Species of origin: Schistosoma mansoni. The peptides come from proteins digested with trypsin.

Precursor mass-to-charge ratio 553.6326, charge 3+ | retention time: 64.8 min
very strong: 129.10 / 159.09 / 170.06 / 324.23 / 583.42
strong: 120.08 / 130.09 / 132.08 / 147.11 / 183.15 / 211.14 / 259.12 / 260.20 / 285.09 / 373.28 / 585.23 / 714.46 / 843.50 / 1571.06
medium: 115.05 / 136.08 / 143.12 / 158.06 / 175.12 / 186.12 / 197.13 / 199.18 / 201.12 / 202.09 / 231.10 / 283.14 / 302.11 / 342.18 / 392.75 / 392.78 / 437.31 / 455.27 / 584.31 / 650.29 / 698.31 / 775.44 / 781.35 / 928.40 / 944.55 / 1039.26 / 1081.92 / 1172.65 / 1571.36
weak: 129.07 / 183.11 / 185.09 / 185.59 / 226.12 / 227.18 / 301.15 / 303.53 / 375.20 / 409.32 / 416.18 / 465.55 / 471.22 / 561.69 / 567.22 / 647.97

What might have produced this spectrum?
  WDGKDLTEMPILIK: 99%

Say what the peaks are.
mz,ion
129.10,y1-H2O
130.09,y1-NH3
147.11,y1
159.09,imm W
260.20,y2
301.15,internal DGK
302.11,b2
324.23,internal PIL
342.18,internal MPI
373.28,y3
416.18,internal DGKD
437.31,internal PILI
455.27,internal MPIL
583.42,y5
585.23,b5-NH3
698.31,b6-NH3
714.46,y6
843.50,y7
928.40,b8-NH3
944.55,y8
1172.65,y10

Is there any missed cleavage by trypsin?
Count: 1. Location: after K4.

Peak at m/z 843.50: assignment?
You are looking at y7 at m/z 843.50, which corresponds to the last 7 residues (EMPILIK), charge 1+.

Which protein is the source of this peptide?
Aconitate hydratase, mitochondrial (A0A3Q0KGR3), residues 568 to 581.

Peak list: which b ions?
b2.